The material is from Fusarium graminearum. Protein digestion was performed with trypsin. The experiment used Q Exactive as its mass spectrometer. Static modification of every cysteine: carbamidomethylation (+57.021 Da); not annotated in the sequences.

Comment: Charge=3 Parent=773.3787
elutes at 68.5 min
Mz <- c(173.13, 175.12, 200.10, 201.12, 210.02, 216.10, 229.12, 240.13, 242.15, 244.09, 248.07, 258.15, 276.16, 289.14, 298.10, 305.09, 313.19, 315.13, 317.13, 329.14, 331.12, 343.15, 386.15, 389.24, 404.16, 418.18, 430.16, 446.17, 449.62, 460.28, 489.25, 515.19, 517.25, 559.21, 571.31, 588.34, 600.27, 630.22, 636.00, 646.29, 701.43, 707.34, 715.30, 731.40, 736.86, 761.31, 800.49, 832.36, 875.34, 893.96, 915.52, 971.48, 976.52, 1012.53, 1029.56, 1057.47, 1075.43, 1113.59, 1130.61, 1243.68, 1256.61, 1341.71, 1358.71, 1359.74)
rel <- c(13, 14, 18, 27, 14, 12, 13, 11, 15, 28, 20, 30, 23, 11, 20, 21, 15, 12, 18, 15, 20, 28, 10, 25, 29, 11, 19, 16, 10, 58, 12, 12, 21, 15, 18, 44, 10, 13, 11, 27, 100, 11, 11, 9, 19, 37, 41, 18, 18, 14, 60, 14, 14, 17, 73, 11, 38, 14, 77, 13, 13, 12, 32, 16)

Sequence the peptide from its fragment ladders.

Precursor: m/z 773.3787; charge: 3+; neutral mass: 2317.114 Da.

Beginning at water plus a proton (19.018), read the y ions from the C-terminus:
y2 276.16: +257.14 = possibly E + K, or R + T (order not shown)
y3 389.24: +113.08 = L/I
y4 460.28: +71.04 = A
y5 588.34: +128.06 = Q
y6 701.43: +113.09 = L/I
y7 800.49: +99.06 = V
y8 915.52: +115.03 = D
y9 1029.56: +114.04 = N
y10 1130.61: +101.05 = T
y11 1243.68: +113.07 = L/I
y12 1358.71: +115.03 = D
Spacing between the final y ion and MH+: 959.41 = an unresolved gap

b series | from N-terminus | start H+ (1.007):
b2 201.12: +200.11 = possibly L/I + S, or T + V (order not shown)
b4 418.18: +217.06 = possibly C(+57.02) + G (order not shown)
b5 517.25: +99.07 = V
b6 646.29: +129.04 = E
b7 761.31: +115.02 = D
b8 832.36: +71.05 = A
b10 1075.43: +243.07 = possibly D + Q, or E + N (order not shown)

From b 832.36, y 1358.71 and the neutral mass: 128.06 = Q

These steps get as far as (200.11 Da)(217.06 Da)VEDAQDLTNDVLQAL(257.14 Da), leaving the gaps open. I and L are not distinguished.

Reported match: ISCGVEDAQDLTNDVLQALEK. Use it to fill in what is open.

200.11 Da is IS, whose residues add up to 200.116.
217.06 Da is C[Carbamidomethyl]G, whose residues add up to 217.052.
257.14 Da is EK, whose residues add up to 257.138.
Calculated mass 2317.111 Da; observed 2317.114 Da.

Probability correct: 0.99
Marked peaks: y6 at 701.43 | y10 at 1130.61 | y9 at 1029.56 | y8 at 915.52 | y4 at 460.28 | y5 at 588.34 | y7 at 800.49 | b10 at 1075.43 | b7 at 761.31 | y12 at 1358.71 | y2-H2O at 258.15 | int SCGV at 404.16 | b3-H2O at 343.15 | int QD at 244.09 | b6 at 646.29 | b2 at 201.12 | y3 at 389.24 | y2 at 276.16 | b5 at 517.25 | int SCG at 305.09 | int TND at 331.12 | int SC at 248.07 | int DAQD at 430.16 | int CGV at 317.13 | int AQ at 200.10 | y5-NH3 at 571.31 | b8 at 832.36 | y9-NH3 at 1012.53 | int CGVE at 446.17 | int NDV at 329.14 | int LQA at 313.19 | int LQ at 242.15 | y10-NH3 at 1113.59 | a2 at 173.13 | int VE at 229.12 | y11 at 1243.68 | y12-NH3 at 1341.71 | int TN at 216.10 | int DAQ at 315.13 | a5 at 489.25 | b4 at 418.18